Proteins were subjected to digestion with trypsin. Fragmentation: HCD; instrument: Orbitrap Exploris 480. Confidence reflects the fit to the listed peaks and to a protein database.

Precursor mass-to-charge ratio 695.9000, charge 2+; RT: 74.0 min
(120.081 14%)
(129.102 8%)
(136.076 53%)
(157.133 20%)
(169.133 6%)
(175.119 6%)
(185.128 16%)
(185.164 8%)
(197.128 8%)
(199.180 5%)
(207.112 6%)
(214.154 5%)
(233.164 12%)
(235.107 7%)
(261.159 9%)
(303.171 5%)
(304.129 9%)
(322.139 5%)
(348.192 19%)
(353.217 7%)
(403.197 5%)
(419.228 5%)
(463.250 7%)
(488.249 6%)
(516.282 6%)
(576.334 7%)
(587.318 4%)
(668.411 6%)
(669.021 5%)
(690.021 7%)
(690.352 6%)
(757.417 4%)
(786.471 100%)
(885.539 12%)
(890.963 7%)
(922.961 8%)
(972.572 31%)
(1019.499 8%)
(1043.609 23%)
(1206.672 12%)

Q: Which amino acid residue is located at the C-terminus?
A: Residue: lysine (K).

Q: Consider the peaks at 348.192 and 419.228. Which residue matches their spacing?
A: Observed 71.036, residue mass 71.037, matched to alanine (A).

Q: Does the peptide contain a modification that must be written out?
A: Nope.

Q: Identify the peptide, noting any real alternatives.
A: {"ALYASVPIIQSTK": "99%"}

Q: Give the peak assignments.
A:
- y4, 463.25
- y5, 576.33
- y7, 786.47
- y8, 885.54
- y9, 972.57
- y10, 1043.61
- y11, 1206.67
- b2, 185.13
- b3, 348.19
- b4, 419.23
- y1-H2O, 129.10
- b5-H2O, 488.25
- b6-H2O, 587.32
- a2, 157.13
- int VP-CO, 169.13
- int VP, 197.13
- int YA-CO, 207.11
- int YA, 235.11
- int YAS-H2O, 304.13
- int YAS, 322.14
- immonium Y, 136.08

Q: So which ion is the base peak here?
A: The peak at m/z 786.471 belongs to y7, i.e. the last 7 residues (PIIQSTK), charge 1+.

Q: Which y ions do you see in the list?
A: y4, y5, y7, y8, y9, y10 and y11.